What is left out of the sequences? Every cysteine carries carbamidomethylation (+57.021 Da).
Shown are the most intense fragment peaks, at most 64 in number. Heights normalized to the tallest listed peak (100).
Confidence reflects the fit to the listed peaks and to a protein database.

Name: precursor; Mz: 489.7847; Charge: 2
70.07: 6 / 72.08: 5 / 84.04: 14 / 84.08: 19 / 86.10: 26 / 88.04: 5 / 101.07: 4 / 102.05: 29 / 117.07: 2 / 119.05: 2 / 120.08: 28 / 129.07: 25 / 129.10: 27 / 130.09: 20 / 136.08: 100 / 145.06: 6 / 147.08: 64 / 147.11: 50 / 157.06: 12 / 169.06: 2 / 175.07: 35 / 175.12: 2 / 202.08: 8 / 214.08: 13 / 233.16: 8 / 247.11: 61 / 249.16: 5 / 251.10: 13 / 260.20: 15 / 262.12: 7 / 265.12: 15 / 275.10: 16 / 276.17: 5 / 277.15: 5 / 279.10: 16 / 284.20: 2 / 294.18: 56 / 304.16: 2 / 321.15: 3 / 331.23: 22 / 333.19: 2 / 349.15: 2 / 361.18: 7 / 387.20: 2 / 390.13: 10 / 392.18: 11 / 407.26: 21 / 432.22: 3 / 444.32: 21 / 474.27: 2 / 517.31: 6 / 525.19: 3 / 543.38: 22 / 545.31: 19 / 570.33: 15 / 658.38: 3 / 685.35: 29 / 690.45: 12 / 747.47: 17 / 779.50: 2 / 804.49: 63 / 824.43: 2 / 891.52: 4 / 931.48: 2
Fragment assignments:
- 147.11: y1
- 260.20: y2
- 331.23: y3
- 444.32: y4
- 543.38: y5
- 690.45: y6
- 747.47: y7
- 804.49: y8
- 891.52: y9
- 175.07: b2
- 129.10: y1-H2O
- 130.09: y1-NH3
- 157.06: b2-H2O
- 214.08: b3-H2O
- 147.08: a2
- 117.07: internal-SG-CO
- 145.06: internal-SG
- 262.12: internal-GGF
- 284.20: internal-VLA
- 304.16: internal-GFV
- 349.15: internal-SGGF
- 361.18: internal-GGFV
- 72.08: Imm-V
- 84.08: Imm-K-NH3
- 86.10: Imm-L/I
- 120.08: Imm-F
Leading candidate: SSGGFVLALK
Confidence: 99%
Chemical formula: C45H75N11O13
Calculated mass: 977.5546 Da
Precursor mass error: +0.3 ppm
Share of listed intensity explained: 49%
Bond coverage: 9 of 9
Protein match: Isocitrate dehydrogenase [NADP] (GSPATT00005218001, A0BPK2)
Measured neutral mass: 977.555 Da
Order not fixed by the main ion series: none

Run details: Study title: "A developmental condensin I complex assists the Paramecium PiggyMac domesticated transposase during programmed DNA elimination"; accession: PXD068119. The material is from Paramecium tetraurelia. The protein sample was treated with trypsin for digestion. Tandem mass spectra were obtained on timsTOF Pro 2.